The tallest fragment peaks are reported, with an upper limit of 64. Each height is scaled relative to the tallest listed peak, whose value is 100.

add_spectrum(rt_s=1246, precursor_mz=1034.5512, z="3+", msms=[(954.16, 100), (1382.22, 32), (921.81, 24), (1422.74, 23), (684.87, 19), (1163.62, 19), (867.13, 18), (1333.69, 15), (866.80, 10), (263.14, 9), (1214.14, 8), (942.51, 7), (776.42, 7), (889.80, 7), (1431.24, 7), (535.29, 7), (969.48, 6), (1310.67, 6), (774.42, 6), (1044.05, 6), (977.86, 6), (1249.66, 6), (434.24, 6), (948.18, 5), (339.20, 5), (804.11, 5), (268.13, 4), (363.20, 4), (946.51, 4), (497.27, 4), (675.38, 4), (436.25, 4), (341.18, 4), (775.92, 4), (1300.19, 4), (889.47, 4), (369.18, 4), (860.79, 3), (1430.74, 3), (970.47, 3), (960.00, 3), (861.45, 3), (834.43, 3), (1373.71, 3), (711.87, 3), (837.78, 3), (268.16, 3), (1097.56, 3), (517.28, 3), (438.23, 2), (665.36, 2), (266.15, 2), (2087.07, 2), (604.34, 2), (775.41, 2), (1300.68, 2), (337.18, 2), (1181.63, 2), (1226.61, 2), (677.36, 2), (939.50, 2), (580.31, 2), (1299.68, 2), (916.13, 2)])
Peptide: VAAPPPAATPAAPAPAAEKPVEKPGHQVTSPF
Match confidence: high
Mods: none
Calculated mass: 3100.6346 Da
Precursor mass error: -0.9 ppm
Share of listed intensity explained: 65%
Bond coverage: 14 of 31
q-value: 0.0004
Source protein: Biotin carboxyl carrier protein of acetyl-CoA carboxylase (accB, Q1D0B8)
Residues: 97-128
Organism: Myxococcus xanthus
Precursor neutral mass: 3100.632 Da
Cleavage: one end was not made by the enzyme
Order not shown by the fragments: V1-A3, P6-A7, P10-A12, P13-A14, P15-E18, P20-V21, P24-S30, P31-F32
Peak labels:
  263.14 y2+
  969.48 y9+
  1097.56 y10+
  1226.61 y11+
  1422.74 y13+
  711.87 y13++
  775.92 y14++
  960.00 y18++
  2087.07 y20+
  1044.05 y20++
  1163.62 y23++
  1214.14 y24++
  1249.66 y25++
  1333.69 y27++
  1382.22 y28++
  1430.74 y29++
  954.16 y29+++
  339.20 b4+
  436.25 b5+
  604.34 b7+
  675.38 b8+
  776.42 b9+
  1373.71 y28-NH3++
  266.15 int APP
  337.18 int AAPP
  341.18 int PAAT
  363.20 int APPP
  369.18 int PAAE
  434.24 int PPPAA
  438.23 int PPAAT
  497.27 int PAAEK
  535.29 int PPPAAT
  1431.24 y29++ isotope

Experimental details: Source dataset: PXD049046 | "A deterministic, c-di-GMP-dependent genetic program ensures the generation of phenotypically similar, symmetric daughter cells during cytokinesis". Species: Myxococcus xanthus. Sample conditions: material: cells; treatment: biotin 100 µM and cephalexin 35 µg/ml; time: 4 h; medium: 1% CTT liquid medium; extract: streptavidin enrichment of biotinylated proteins, on-bead tryptic digest. Proteins were cut into peptides with trypsin. MS/MS on Orbitrap Exploris 480, fragmentation by HCD.